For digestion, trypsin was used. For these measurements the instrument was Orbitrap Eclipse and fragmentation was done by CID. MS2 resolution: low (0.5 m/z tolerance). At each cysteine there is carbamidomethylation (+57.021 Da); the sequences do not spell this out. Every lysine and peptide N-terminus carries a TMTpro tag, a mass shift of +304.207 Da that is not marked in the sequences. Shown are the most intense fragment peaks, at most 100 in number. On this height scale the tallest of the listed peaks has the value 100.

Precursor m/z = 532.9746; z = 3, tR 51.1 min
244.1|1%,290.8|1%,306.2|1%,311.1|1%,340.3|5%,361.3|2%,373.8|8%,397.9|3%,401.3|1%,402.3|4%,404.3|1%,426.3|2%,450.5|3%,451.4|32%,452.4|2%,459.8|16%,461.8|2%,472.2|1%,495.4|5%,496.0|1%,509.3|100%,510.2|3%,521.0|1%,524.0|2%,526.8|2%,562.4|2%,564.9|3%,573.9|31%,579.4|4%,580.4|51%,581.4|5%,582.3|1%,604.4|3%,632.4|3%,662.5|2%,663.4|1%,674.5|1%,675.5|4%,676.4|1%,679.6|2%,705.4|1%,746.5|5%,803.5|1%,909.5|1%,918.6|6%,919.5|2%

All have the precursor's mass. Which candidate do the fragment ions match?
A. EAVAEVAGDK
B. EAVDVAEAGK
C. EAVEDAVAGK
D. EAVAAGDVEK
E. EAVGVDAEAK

D fits best. The matched b and y ions number 5 for A, 4 for B, 5 for C, 14 for D and 4 for E.

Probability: 0.99
Interpreted peaks: 509.3 [b8²⁺] | 580.4 [y2] | 451.4 [y1] | 573.9 [b9²⁺] | 459.8 [b7²⁺] | 373.8 [b5²⁺] | 918.6 [b7] | 746.5 [b5] | 581.4 [y2+i] | 340.3 [y3²⁺] | 675.5 [b4] | 402.3 [b6²⁺] | 604.4 [b3] | 564.9 [b9-H2O²⁺] | 397.9 [y4²⁺] | 562.4 [y2-H2O] | 452.4 [y1+i] | 919.5 [b7+i] | 676.4 [b4+i] | 803.5 [b6]